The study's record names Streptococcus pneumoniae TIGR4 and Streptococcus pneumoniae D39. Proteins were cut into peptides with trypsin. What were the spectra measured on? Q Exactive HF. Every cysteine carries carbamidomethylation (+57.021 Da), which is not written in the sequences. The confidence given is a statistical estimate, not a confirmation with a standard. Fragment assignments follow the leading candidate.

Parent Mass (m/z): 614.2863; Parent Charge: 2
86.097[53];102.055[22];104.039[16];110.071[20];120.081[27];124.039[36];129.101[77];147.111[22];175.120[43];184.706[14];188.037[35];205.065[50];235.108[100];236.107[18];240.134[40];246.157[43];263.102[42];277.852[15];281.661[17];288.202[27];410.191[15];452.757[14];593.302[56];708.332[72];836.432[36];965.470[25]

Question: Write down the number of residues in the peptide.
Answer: A total of 10 residues.

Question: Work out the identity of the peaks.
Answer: y1 175.120, y2 246.157, y5 593.302, y6 708.332, y7 836.432, y8 965.470, b2 263.102, a2 235.108, imm E 102.055, imm F 120.081

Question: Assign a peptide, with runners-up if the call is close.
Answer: DFEKDAFEAR
Chance of being right: 99%

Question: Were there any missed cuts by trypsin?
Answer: The missed-cleavage count is 1, with no cut after K4.

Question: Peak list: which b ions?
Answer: b2.